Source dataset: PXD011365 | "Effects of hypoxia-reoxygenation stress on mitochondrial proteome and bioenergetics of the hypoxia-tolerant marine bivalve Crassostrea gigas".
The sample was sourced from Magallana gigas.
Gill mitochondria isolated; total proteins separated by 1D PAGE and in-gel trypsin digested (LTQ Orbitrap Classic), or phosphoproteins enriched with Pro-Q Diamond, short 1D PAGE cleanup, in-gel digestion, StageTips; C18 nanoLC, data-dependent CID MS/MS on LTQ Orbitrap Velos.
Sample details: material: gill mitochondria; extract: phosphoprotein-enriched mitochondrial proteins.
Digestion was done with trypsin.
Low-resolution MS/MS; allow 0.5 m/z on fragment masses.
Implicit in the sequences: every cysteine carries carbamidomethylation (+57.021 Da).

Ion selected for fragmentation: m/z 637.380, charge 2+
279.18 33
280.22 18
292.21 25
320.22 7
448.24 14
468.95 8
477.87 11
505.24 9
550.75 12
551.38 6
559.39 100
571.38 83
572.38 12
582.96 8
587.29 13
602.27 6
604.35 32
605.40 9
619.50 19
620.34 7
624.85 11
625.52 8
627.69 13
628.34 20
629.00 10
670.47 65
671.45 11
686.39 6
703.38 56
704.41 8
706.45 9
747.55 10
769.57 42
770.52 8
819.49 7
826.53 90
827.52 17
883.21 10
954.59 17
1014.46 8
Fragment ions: {"571.38": "y5", "670.47": "y6", "769.57": "y7", "826.53": "y8", "954.59": "y9", "477.87": "y9²⁺", "559.39": "y10²⁺", "320.22": "b3", "448.24": "b4", "505.24": "b5", "604.35": "b6", "703.38": "b7", "1014.46": "b10", "468.95": "y9-H2O²⁺", "587.29": "b6-NH3", "686.39": "b7-NH3", "292.21": "a3", "628.34": "precursor-H2O²⁺", "572.38": "y5 13C", "605.40": "b6 13C", "671.45": "y6 13C", "704.41": "b7 13C", "770.52": "y7 13C", "827.52": "y8 13C"}
Sequence: GVYQGVVPTILK
Assignment confidence: confident, 99%
Alternatives: none close
Calculated monoisotopic mass: 1272.7442 Da
Bonds covered: 7 of 11
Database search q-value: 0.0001